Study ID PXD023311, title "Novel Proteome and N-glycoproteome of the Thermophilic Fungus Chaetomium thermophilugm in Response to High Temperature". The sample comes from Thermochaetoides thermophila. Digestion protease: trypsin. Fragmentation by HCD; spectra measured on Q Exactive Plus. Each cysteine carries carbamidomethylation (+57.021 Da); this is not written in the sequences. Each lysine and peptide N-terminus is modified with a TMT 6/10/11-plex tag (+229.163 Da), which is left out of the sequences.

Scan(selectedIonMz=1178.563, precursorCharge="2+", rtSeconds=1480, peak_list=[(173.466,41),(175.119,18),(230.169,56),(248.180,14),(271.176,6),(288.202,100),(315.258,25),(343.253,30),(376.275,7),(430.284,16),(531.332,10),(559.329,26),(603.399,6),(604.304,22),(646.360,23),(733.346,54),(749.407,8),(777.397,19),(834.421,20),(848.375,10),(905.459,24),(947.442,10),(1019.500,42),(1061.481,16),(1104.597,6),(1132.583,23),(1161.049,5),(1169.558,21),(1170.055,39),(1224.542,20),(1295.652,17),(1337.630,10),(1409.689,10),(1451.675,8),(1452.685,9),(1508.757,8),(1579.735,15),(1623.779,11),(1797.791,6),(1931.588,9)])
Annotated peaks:
* 175.119 = y1
* 288.202 = y2
* 604.304 = y5
* 733.346 = y6
* 848.375 = y7
* 947.442 = y8
* 1061.481 = y9
* 1224.542 = y10
* 1337.630 = y11
* 1451.675 = y12
* 1579.735 = y14
* 1797.791 = y16
* 343.253 = b1
* 430.284 = b2
* 559.329 = b3
* 646.360 = b4
* 777.397 = b5
* 834.421 = b6
* 905.459 = b7
* 1019.500 = b8
* 1132.583 = b9
* 1295.652 = b10
* 1409.689 = b11
* 1508.757 = b12
* 1623.779 = b13
* 271.176 = y2-NH3
* 315.258 = a1
* 531.332 = a3
* 749.407 = a5
* 1104.597 = a9
* 1169.558 = parent-H2O^2
* 1170.055 = parent-NH3^2
* 230.169 = tag ion
* 1452.685 = y12 13C
Candidate: ISESMGANIYNVDENSDLR 99%
PTMs: only the fixed ones; Formula: C95[13C]4H159N26[15N]O37S; Bond coverage: 16 of 18; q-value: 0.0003; Source protein: V-type proton ATPase subunit a (CTHT_0006730, G0RYH7); Protein positions: 260-278; Neutral mass: 2355.111 Da; Residues the ladder does not order: N15-D17